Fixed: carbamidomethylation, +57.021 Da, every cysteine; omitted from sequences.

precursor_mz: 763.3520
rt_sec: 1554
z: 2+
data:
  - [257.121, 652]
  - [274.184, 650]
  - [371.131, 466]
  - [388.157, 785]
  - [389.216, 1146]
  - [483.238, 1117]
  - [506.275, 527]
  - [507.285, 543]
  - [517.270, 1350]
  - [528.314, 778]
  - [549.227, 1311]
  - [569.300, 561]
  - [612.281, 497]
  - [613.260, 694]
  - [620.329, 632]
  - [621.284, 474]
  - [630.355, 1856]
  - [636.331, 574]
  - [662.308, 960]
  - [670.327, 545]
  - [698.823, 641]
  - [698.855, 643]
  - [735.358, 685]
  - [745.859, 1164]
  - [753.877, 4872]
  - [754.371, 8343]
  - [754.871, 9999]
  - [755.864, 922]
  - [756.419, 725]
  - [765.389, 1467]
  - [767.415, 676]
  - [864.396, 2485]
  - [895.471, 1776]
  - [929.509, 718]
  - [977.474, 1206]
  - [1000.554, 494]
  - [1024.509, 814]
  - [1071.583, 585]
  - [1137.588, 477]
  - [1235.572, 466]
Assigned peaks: 506.28: y4 | 620.33: y5 | 735.36: y6 | 864.40: y7 | 977.47: y8 | 670.33: y11++ | 549.23: b5 | 662.31: b6 | 1235.57: y10-NH3
Leading candidate: DASQFIEDNPHPR
Certainty: 0.99
Other contenders: none
Elemental formula: C65H96N20O23
Calculated monoisotopic mass: 1524.6957 Da
Error: -4.1 ppm
Intensity explained: 16%
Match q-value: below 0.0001
From protein: WD repeat-containing protein 35 (WDR35, Q9P2L0)
Order not fixed by the main ion series: D1-A2, S3-F5, P10-R13
Probably co-isolated: QQMLEQHLQDVR (2+), giving 257.12: b2 | 274.18: y2 | 389.22: y3 | 517.27: y4 | 630.36: y5 | 767.42: y6 | 895.47: y7 | 1024.51: y8

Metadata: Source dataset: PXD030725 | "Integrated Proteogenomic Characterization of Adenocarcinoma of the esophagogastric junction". Sample organism: Homo sapiens. Experimental condition: material: esophagogastric junction tissue. Proteolysis was carried out with trypsin. Instrument of acquisition: autoflex.